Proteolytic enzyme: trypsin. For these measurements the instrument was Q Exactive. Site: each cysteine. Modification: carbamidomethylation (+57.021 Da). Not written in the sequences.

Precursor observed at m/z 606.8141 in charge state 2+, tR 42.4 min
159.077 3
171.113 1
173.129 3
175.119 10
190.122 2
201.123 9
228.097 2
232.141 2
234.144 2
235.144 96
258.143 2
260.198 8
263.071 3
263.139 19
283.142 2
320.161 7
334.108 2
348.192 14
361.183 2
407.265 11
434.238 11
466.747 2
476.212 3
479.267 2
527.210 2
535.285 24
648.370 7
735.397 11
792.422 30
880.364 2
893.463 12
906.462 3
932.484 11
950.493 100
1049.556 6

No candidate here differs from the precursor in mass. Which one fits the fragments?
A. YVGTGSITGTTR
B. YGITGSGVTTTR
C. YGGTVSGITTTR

Option A, YVGTGSITGTTR. Matches among the b and y ions: 11 for A, 2 for B and 4 for C.

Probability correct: 99%
Interpreted peaks:
m/z 950.49: y10
m/z 235.14: a2
m/z 792.42: y8
m/z 535.29: y5
m/z 263.14: b2
m/z 893.46: y9
m/z 932.48: y10-H2O
m/z 735.40: y7
m/z 434.24: y4
m/z 175.12: y1
m/z 201.12: internal SI
m/z 320.16: b3
m/z 648.37: y6
m/z 1049.56: y11
m/z 159.08: internal GT
m/z 173.13: internal SI-CO
m/z 258.14: internal VGT
m/z 466.75: y10-H2O(2+)